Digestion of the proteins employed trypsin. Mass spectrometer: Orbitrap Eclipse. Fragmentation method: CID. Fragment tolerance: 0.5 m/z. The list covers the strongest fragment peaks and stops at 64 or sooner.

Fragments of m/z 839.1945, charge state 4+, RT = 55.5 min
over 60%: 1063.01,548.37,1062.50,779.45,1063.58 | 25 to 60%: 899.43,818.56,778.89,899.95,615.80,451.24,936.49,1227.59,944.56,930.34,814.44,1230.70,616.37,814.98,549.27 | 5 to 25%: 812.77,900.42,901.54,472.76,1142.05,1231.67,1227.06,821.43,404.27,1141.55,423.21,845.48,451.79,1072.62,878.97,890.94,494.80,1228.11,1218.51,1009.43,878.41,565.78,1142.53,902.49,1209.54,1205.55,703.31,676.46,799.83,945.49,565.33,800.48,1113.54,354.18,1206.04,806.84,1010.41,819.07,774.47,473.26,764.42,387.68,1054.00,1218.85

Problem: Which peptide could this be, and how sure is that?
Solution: (tmtpro)-VPSDAAVQGTPEAAQAPQQSQSPQQPK(tmtpro)
Probability correct: 0.99
Next best: n/a

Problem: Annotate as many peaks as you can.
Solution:
* 451.24 = y1 +K(tmtpro)
* 548.37 = y2 +P
* 676.46 = y3 +Q
* 901.54 = y5 +PQ
* 494.80 = y6++ +S
* 778.89 = y11++
* 814.44 = y12++ +A
* 878.97 = y13++ +Q
* 1063.01 = y17++
* 1113.54 = y18++ +T
* 1142.05 = y19++ +G
* 1205.55 = y20++ +Q
* 404.27 = b1 +(tmtpro)-V
* 703.31 = b4 +PSD
* 774.47 = b5 +A
* 845.48 = b6 +A
* 944.56 = b7 +V
* 1072.62 = b8 +Q
* 1230.70 = b10 +GT
* 764.42 = b13++ +PEA
* 799.83 = b14++ +A
* 899.43 = b16++ +QA
* 1227.59 = b22++
* 473.26 = a2 or b7++
* 549.27 = y2 13C
* 902.49 = y5 13C
* 945.49 = b7 13C
* 1231.67 = b10 13C

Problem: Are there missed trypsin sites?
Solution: No missed cleavages.

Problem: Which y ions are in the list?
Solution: y1, y2, y3, y5, y6, y11, y12, y13, y17, y18, y19 and y20.

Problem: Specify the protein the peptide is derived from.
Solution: RDD domain-containing protein (KY5_3063c, A0A291Q8N8), residues 159 to 185.

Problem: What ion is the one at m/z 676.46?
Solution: m/z 676.46 is identified as y3, representing the last 3 residues (QPK), charge 1+.